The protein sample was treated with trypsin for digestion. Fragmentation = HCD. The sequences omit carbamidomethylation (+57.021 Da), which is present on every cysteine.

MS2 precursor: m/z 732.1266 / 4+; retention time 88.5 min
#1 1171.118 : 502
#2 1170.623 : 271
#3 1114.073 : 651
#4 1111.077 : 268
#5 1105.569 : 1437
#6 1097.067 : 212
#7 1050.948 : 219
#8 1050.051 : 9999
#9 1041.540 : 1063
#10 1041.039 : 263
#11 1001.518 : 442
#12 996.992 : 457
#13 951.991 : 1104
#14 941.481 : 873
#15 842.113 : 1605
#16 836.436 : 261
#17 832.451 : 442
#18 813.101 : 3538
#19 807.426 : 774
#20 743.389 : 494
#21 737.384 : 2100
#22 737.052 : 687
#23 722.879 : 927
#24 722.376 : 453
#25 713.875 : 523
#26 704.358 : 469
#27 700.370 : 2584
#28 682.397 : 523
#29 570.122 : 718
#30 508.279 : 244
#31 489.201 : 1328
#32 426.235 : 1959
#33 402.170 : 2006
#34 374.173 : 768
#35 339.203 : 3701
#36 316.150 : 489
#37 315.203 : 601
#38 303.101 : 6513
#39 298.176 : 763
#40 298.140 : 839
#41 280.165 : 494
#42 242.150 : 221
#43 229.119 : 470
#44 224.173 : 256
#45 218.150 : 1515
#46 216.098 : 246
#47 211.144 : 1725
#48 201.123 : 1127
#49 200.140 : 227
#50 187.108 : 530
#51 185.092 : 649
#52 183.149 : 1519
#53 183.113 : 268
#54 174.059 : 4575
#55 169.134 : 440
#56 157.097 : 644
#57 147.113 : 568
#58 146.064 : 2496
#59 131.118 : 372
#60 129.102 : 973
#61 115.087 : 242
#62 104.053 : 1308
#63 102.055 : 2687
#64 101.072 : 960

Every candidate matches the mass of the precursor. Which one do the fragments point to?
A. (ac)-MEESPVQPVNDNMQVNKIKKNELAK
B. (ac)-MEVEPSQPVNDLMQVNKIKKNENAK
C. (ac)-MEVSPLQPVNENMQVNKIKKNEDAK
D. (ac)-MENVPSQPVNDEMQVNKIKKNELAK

Answer: C
Matched fragment ions of the b and y series: 5 for A, 6 for B, 16 for C and 5 for D.

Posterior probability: 0.99
Assignments: 147.113 y1, 218.150 y2, 704.358 y6, 832.451 y7, 951.991 y16^2+, 1001.518 y17^2+, 1050.051 y18^2+, 700.370 y18^3+, 1114.073 y19^2+, 1170.623 y20^2+, 813.101 y21^3+, 842.113 y22^3+, 174.059 b1, 303.101 b2, 402.170 b3, 489.201 b4, 129.102 y1-18, 200.140 y2-18, 201.123 y2-17, 316.150 y3-17, 1041.039 y18-18^2+, 1041.540 y18-17^2+, 1105.569 y19-17^2+, 146.064 a1, 374.173 a3, 157.097 int SP-28, 183.149 int PL-28, 185.092 int SP, 187.108 int VS, 211.144 int PL, 229.119 int EV, 242.150 int LQ, 280.165 int SPL-18, 298.176 int SPL, 339.203 int PLQ, 426.235 int SPLQ, 101.072 immonium Q, 102.055 immonium E, 104.053 immonium M, 1171.118 y20^2+ isotope